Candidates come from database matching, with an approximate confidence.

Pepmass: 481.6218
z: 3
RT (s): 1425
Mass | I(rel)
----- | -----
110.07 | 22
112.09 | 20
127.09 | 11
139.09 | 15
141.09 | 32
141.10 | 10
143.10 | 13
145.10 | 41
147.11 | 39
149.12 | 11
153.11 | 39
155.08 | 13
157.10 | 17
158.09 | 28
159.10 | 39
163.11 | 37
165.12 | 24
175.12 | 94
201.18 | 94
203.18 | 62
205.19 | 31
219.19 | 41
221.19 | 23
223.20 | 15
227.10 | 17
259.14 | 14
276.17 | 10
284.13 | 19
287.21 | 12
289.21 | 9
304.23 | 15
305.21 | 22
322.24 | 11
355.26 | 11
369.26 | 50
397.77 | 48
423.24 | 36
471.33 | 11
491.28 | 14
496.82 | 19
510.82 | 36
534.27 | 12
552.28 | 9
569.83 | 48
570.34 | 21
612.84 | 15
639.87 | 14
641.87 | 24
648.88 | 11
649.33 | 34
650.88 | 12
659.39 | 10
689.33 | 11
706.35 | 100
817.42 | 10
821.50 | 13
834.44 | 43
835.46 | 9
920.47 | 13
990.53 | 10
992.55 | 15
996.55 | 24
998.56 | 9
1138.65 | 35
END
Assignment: [+304.2054]-K[+304.2054]GPEFTR
ID confidence: 99%
Chemical formula: C51[13C]14H107N17[15N]2O17 | Calculated monoisotopic mass: 1441.8503 Da | Precursor error: -4.6 ppm | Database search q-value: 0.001 | Order taken from the database: none
Peak assignments: 112.09 Imm-R-NH3; 158.09 y1-NH3; 175.12 y1; 259.14 y2-NH3; 276.17 y2; 284.13 int GPE; 305.21 intact tag; 369.26 b1^2+; 397.77 b2^2+; 423.24 y3; 510.82 b4^2+; 534.27 y4-H2O; 552.28 y4; 649.33 y5; 689.33 y6-NH3; 706.35 y6

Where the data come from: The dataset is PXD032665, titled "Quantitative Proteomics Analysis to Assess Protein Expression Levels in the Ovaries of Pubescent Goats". The sample was sourced from Capra hircus. The sample: strain: Anhui white goat; material: ovary; itraq mix: prepubertal and pubertal ovaries. The sample was digested using trypsin. The mass spectrometer used for acquisition was Q Exactive HF.